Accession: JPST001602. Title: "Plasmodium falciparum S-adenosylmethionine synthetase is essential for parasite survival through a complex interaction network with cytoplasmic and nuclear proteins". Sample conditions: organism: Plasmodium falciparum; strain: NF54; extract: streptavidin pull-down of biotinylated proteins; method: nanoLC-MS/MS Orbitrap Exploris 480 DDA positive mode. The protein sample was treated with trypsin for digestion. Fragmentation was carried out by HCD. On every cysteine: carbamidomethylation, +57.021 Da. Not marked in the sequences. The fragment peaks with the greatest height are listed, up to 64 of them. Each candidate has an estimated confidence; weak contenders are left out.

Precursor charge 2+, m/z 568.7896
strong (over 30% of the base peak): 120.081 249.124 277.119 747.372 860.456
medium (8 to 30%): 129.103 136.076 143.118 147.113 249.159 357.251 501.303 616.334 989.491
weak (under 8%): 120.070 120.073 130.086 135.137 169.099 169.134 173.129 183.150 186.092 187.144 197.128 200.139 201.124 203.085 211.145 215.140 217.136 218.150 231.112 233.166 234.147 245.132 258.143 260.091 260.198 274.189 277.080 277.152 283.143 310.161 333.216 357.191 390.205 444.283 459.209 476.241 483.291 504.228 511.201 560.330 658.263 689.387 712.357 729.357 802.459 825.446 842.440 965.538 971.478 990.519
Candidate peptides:
* FEIMDGSPIK (99%)
Calculated monoisotopic mass: 1135.5583 Da; Share of listed intensity explained: 74%; Bonds covered: 9 of 9; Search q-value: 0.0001; Precursor neutral mass: 1135.565 Da; Residues whose order the peaks leave open: none
Assigned peaks: 120.081 = imm(F), 129.103 = y1-H2O, 130.086 = y1-NH3, 147.113 = y1, 183.150 = int. PI-CO, 211.145 = int. PI, 217.136 = int. IM-CO, 245.132 = int. IM, 249.124 = a2, 260.198 = y2, 277.119 = b2, 357.251 = y3, 390.205 = b3, 444.283 = y4, 483.291 = y5-H2O, 501.303 = y5, 616.334 = y6, 729.357 = y7-H2O, 747.372 = y7, 842.440 = y8-H2O, 860.456 = y8, 989.491 = y9